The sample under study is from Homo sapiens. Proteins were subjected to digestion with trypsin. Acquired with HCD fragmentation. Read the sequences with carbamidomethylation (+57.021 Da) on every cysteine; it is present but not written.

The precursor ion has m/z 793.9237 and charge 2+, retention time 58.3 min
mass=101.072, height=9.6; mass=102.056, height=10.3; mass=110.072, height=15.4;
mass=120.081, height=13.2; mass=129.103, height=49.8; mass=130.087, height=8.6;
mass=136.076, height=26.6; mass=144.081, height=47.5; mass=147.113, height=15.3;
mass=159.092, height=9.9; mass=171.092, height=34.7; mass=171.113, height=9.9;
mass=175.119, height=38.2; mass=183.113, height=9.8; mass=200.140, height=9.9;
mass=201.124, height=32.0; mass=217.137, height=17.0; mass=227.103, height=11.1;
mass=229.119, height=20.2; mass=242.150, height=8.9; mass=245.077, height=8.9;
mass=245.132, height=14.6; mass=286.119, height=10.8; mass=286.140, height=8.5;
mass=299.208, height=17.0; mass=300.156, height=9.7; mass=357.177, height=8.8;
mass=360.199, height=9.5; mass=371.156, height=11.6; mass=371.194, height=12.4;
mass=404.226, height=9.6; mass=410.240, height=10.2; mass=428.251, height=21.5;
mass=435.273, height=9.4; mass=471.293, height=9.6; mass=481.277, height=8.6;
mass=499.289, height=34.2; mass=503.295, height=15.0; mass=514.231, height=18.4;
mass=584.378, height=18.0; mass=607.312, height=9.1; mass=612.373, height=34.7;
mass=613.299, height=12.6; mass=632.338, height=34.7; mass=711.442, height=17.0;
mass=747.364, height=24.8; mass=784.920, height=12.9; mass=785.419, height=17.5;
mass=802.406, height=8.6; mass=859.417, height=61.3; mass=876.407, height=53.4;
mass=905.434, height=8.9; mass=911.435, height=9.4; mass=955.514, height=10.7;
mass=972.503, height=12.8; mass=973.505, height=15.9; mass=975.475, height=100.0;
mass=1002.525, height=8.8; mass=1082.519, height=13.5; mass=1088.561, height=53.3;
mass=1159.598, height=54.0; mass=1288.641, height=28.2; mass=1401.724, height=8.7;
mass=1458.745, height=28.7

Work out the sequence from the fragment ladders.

Since the precursor at m/z 793.9237 has charge 2+, its neutral mass is 1585.833 Da.

y ladder as read from the C-terminus, with water plus a proton (19.018) as the base:
y1 175.119: +156.101 = R
y3 404.226: +229.107 = a gap that could be Q + T
y4 503.295: +99.069 = V
y5 632.338: +129.043 = E
y6 747.364: +115.026 = D
y7 876.407: +129.043 = E
y8 975.475: +99.068 = V
y9 1088.561: +113.086 = L/I
y10 1159.598: +71.037 = A
y11 1288.641: +129.043 = E
y12 1401.724: +113.083 = L/I
y13 1458.745: +57.021 = G
Between the last y ion and the whole peptide (MH+): 128.10 = K

b ladder as read from the N-terminus, with a proton (1.007) as the base:
b? 299.208: +298.201 = residues not identified by this step
b? 428.251: +129.043 = E
b? 499.289: +71.038 = A
b? 612.373: +113.084 = L/I
b? 711.442: +99.069 = V
b? 955.514: +244.072 = a gap that could be D + E, or M(+15.99) + P

The steps fix KGLEALVEDEV<229.107>R, where a mass stands for residues that they leave open. L stands for leucine or isoleucine, which have the same mass.

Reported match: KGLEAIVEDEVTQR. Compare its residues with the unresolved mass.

229.107 = TQ (calculated 229.106)
Its calculated mass is 1585.831 Da, and the precursor gives 1585.833.

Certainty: 0.99
Assignments:
101.072: imm. Q
102.056: imm. E
171.113: internal GL
175.119: y1
183.113: internal VT-H2O
201.124: internal VT
229.119: internal VE
245.077: internal ED
299.208: b3
300.156: internal GLE
371.194: internal GLEA
404.226: y3
410.240: b4-H2O
428.251: b4
471.293: a5
481.277: b5-H2O
499.289: b5
503.295: y4
584.378: a6
612.373: b6
632.338: y5
711.442: b7
747.364: y6
784.920: parent-H2O++
785.419: parent-H2O++ iso1
876.407: y7
955.514: b9
975.475: y8
1088.561: y9
1159.598: y10
1288.641: y11
1401.724: y12
1458.745: y13